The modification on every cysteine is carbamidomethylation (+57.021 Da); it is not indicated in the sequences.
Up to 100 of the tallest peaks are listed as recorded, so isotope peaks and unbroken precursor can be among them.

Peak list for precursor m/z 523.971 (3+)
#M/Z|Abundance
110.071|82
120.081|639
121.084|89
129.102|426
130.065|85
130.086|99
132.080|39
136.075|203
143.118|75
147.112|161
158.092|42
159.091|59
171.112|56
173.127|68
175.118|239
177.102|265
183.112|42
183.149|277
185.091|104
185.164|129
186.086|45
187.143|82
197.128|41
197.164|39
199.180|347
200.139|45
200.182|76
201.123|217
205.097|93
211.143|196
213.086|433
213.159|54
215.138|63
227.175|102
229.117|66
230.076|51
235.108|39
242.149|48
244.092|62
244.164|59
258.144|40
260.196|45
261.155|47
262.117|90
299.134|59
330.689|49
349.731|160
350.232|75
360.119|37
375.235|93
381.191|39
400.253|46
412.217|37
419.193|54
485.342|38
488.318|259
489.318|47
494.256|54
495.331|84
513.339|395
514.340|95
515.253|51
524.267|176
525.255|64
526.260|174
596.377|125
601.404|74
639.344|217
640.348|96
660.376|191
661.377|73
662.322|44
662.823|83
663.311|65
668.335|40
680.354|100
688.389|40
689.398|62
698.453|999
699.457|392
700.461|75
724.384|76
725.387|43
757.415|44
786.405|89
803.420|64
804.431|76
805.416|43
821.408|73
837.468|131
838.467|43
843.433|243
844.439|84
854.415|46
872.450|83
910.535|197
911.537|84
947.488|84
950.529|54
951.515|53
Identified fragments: 175.118 is y1 +R | 375.235 is y3 +SL | 488.318 is y4 +L | 601.404 is y5 +L | 698.453 is y6 +P | 349.731 is y6(2+) | 910.535 is y8 +PD | 400.253 is b4 | 513.339 is b5 +I | 660.376 is b6 +M[Oxidation] | 330.689 is b6(2+) | 757.415 is b7 +P | 872.450 is b8 +D | 158.092 is y1-NH3 | 495.331 is b5-H2O | 596.377 is b6-CH4SO | 689.398 is b13-H2O(2+) | 485.342 is a5 | 360.119 is int(M[Oxidation]PD) | 419.193 is int(ASIM[Oxidation]) | 350.232 is y6(2+) isotope | 489.318 is y4 isotope | 514.340 is b5 isotope | 661.377 is b6 isotope | 699.457 is y6 isotope | 700.461 is y6 2nd isotope | 911.537 is y8 isotope
Candidate peptides:
1. KLASIM[Oxidation]PDPLLSLR	99%
Matched intensity: 34% | Bonds covered: 9 of 13 | Precursor neutral mass: 1568.891 Da | Stretches of unproven order: K1-S4, S12-L13
Likely co-fragmented peptide: GFGFITYSR, 2+, precursor 524.27. Ions: 205.097 is b2 | 262.117 is b3 | 526.260 is y4 | 639.344 is y5 | 843.433 is y7

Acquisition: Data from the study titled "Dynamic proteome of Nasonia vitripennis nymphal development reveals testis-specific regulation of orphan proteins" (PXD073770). Sample source (organism): Nasonia vitripennis. Digestion was done with trypsin. The instrument was Q Exactive HF.